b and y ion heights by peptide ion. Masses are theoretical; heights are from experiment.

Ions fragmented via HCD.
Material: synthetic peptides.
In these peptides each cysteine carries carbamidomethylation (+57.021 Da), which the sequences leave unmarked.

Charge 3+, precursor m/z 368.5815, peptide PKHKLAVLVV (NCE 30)
118.086 100 y1
217.155 10 y2
226.155 17 b2
302.700 4 b5++
338.219 12 b6++
363.214 4 b3
387.753 74 b7++
444.295 96 b8++
491.309 4 b4
493.829 9 b9++
604.393 7 b5
675.430 20 b6
774.498 32 b7
887.583 15 b8

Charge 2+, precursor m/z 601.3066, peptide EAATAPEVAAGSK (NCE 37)
147.113 3 y1
201.087 29 b2
234.145 4 y2
272.124 11 b3
291.166 13 y3
362.203 25 y4
373.172 4 b4
379.706 27 y8++
415.224 3 y9++
433.241 31 y5
444.209 1 b5
532.309 24 y6
541.262 1 b6
661.352 11 y7
758.404 100 y8
829.441 23 y9
930.489 13 y10
1001.526 8 y11
1072.563 1 y12

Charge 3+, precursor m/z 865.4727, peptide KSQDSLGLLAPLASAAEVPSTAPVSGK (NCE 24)
147.113 6 y1
204.134 16 y2
291.166 35 y3
390.235 2 y4
422.232 8 y9++
487.287 100 y5
558.325 42 y6
612.353 2 b12++
647.872 3 b13++
659.372 36 y7
691.388 4 b14++
716.357 3 b7
726.906 5 b15++
746.404 72 y8
762.425 7 b16++
791.428 7 y17++
826.946 13 y18++
829.441 6 b8
843.457 43 y9
876.481 7 b18++
925.007 30 b19++
942.525 11 y10
968.523 5 b20++
968.541 5 y21++
1013.563 9 b10
1019.047 9 b21++
1054.565 11 b22++
1071.568 9 y11
1110.615 5 b11
1142.605 7 y12
1152.626 7 b24++
1196.142 5 b25++

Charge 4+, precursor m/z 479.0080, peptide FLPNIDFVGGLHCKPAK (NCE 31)
147.113 25 y1
261.160 10 b2
315.203 15 y3
358.213 14 b3
370.697 12 y6++
427.239 6 y7++
443.298 5 y4
455.750 7 y8++
472.255 48 b4
484.261 100 y9++
533.795 43 y10++
585.340 18 b5
603.328 10 y5
607.329 39 y11++
664.843 10 y12++
700.366 17 b6
740.387 9 y6
847.435 4 b7
967.514 8 y9

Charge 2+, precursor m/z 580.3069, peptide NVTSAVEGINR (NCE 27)
175.119 6 y1
214.119 26 b2
289.162 3 y2
315.166 11 b3
344.193 1 y6++
402.246 1 y3
459.267 14 y4
473.235 2 b5
523.285 1 y10++
588.310 19 y5
687.378 24 y6
758.416 17 y7
845.448 72 y8
946.495 100 y9

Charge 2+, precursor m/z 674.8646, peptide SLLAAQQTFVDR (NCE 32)
175.119 34 y1
201.123 99 b2
290.146 15 y2
314.207 61 b3
383.198 1 y6++
385.245 20 b4
389.214 14 y3
447.227 3 y7++
456.282 8 b5
482.746 3 y8++
518.265 2 y9++
536.283 21 y4
574.807 6 y10++
584.340 1 b6
637.330 38 y5
712.399 1 b7
765.389 51 y6
813.446 1 b8
893.448 63 y7
960.515 1 b9
964.485 98 y8
1035.522 100 y9
1148.606 30 y10

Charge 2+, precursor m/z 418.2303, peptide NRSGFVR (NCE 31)
175.119 100 y1
271.151 7 b2
421.256 8 y3
478.277 23 y4
562.273 64 b5
565.309 70 y5
661.342 37 b6

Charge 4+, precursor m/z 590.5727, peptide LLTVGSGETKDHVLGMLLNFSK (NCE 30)
147.113 10 y1
227.175 78 b2
234.145 13 y2
304.674 1 y5++
328.223 13 b3
361.216 2 y6++
381.213 12 y3
426.736 3 y7++
455.247 2 y8++
495.256 23 y4
501.278 1 y13+++
511.789 2 y9++
534.961 3 y14+++
608.340 32 y5
619.822 5 b12++
625.993 7 y17+++
629.852 5 y11++
645.000 38 y18+++
660.359 9 b19+++
669.357 3 b13++
678.023 20 y19+++
711.705 51 y20+++
721.424 20 y6
749.400 13 y21+++
751.413 5 y13++
754.409 5 b15++
801.937 8 y14++
819.930 3 b16++
852.465 8 y7
866.459 4 y15++
894.969 15 y16++
909.486 50 y8
938.485 12 y17++
966.996 100 y18++
1016.530 8 y19++
1022.570 31 y9
1121.639 4 y10
1258.698 2 y11

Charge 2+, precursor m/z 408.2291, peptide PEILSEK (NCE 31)
147.113 92 y1
227.103 100 b2
276.155 18 y2
295.181 9 y5++
340.187 42 b3
363.187 81 y3
476.271 47 y4
589.356 84 y5
718.398 95 y6

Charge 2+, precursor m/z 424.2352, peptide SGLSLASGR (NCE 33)
145.061 8 b2
175.119 18 y1
232.140 4 y2
252.150 1 y5++
258.145 17 b3
319.172 16 y3
345.177 8 b4
390.210 58 y4
503.294 41 y5
590.326 100 y6
703.410 7 y7
760.431 3 y8

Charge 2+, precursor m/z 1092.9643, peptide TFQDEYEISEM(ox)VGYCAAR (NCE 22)
175.119 10 y1
246.156 8 y2
249.123 7 b2
317.193 15 y3
377.182 8 b3
477.224 33 y4
492.209 10 b4
621.251 15 b5
640.287 11 y5
697.309 65 y6
784.315 13 b6
796.377 18 y7
913.357 25 b7
943.412 21 y8
968.906 14 y16++
1026.442 35 b8
1072.455 27 y9
1113.474 4 b9
1159.487 100 y10
1272.571 41 y11
1401.614 29 y12
1488.620 14 b12
1564.677 20 y13
1693.720 4 y14
1708.705 4 b14
1808.747 11 y15

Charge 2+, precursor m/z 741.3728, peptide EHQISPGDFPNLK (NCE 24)
147.113 7 y1
260.197 4 y2
267.109 87 b2
374.240 3 y3
395.167 74 b3
444.235 2 y8++
471.293 30 y4
487.751 1 y9++
508.251 45 b4
554.757 1 b10++
595.283 36 b5
608.322 5 y11++
611.778 2 b11++
618.361 45 y5
668.320 3 b12++
676.852 21 y12++
692.336 1 b6
749.358 1 b7
790.409 4 y7
864.385 14 b8
887.462 91 y8
974.494 100 y9
1011.453 11 b9
1087.578 53 y10
1108.506 1 b10
1215.637 44 y11
1222.549 3 b11
1335.633 3 b12

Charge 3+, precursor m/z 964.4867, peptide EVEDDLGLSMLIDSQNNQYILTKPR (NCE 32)
175.119 11 y1
229.118 53 b2
272.172 100 y2
358.161 12 b3
400.267 43 y3
473.188 14 b4
501.314 54 y4
588.215 13 b5
614.398 82 y5
701.299 9 b6
727.482 36 y6
731.394 24 y12++
758.320 6 b7
788.908 27 y13++
845.450 29 y14++
890.546 30 y7
901.992 33 y15++
967.512 21 y16++
1011.028 64 y17++
1018.604 16 y8
1067.570 22 y18++
1096.081 74 y19++
1132.647 22 y9
1152.623 21 y20++
1210.136 9 y21++
1246.690 31 y10
1267.650 16 y22++
1332.171 21 y23++
1374.749 13 y11
1461.781 39 y12
1576.808 59 y13
1689.892 29 y14
1802.976 13 y15